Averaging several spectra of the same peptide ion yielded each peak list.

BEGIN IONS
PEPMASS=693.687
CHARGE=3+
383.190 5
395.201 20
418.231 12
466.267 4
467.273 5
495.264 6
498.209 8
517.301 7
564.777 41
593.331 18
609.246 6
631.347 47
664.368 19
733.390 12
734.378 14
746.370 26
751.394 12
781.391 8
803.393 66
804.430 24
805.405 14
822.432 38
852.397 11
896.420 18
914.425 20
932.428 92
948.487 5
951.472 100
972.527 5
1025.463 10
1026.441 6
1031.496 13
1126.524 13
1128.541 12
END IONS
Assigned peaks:
ion	m/z
y4	418.231
y5	517.301
y7	631.347
y8	746.370
y9	803.393
y10	932.428
y11	1031.496
y12	1128.541
y12(2+)	564.777
b4	395.201
b6	593.331
b7	664.368
b8	751.394
b9	822.432
b10	951.472
y10-H2O	914.425
b8-H2O	733.390
b9-H2O	804.430
int(PVEG)	383.190
int(PVEGD)	498.209
Putative IDs: {"VASHVVASAQ[+0.9840]PVEGDGGVGSVR": "99%"}
Modifications: deamidation on Q10
Chemical formula: C87H143N27O32
Share of listed intensity explained: 82%
Backbone bonds with an ion: 13 of 21
Order not shown by the fragments: V1-H4, G19-R22

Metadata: The sample was prepared from Zea mays. Fragmentation used: CID.